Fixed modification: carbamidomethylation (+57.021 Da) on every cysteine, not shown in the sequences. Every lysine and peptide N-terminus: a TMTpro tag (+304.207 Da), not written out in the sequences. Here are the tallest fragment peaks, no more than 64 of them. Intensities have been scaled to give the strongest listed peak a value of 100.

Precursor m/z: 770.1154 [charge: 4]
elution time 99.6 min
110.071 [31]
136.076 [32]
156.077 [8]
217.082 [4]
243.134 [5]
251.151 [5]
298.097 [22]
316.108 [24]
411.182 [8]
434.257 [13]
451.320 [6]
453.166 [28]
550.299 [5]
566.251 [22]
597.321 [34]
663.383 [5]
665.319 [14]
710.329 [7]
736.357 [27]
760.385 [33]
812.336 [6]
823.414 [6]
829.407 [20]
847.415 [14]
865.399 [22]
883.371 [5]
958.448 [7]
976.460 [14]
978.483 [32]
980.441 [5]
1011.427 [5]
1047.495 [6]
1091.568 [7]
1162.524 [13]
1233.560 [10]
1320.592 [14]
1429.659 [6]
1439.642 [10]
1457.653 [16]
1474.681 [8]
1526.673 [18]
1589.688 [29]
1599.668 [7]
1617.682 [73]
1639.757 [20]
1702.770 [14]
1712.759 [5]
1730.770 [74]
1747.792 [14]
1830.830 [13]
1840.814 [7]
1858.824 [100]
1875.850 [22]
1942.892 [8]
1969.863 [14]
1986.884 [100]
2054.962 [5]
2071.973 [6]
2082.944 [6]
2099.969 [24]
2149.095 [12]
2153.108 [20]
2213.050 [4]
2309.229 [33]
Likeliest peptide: EYYSEADASHCIQQILEAVLHCH, 0.99
Modifications: only the fixed ones
Molecular formula: C127[13C]7H202N34[15N]2O43S2
Bonds covered: 22 of 22
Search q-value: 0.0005
Precursor neutral mass: 3076.432 Da
Specificity: one end was not made by the enzyme
Stretches of unproven order: none
Marked peaks: y1 (156.077), y2 (316.108), y3 (453.166), y4 (566.251), y5 (665.319), y6 (736.357), y7 (865.399), y8 (978.483), y9 (1091.568), b1 (434.257), b2 (597.321), b3 (760.385), b4 (847.415), b5 (976.460), b6 (1047.495), b7 (1162.524), b8 (1233.560), b9 (1320.592), b10 (1457.653), b11 (1617.682), b12 (1730.770), b13 (1858.824), b14 (1986.884), b15 (2099.969), b16 (2213.050), y2-H2O (298.097), b4-H2O (829.407), b10-H2O (1439.642), b11-H2O (1599.668), b12-H2O (1712.759), b13-H2O (1840.814), b14-NH3 (1969.863), b15-NH3 (2082.944), a10 (1429.659), a11 (1589.688), a12 (1702.770), a13 (1830.830), a15 (2071.973), int(SE) (217.082), int(LE) (243.134), int(LH) (251.151), int(HCI) (411.182), Imm-H (110.071), Imm-Y (136.076)

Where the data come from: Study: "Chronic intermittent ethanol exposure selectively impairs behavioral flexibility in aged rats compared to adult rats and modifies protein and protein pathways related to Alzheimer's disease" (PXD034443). Origin (species): Rattus norvegicus. Sample details: material: hippocampus; time: young adult (8 weeks old at start); tmt mix: ethanol gavage and water gavage rats; fraction: 11. The protease used was trypsin. MS used: Q Exactive HF.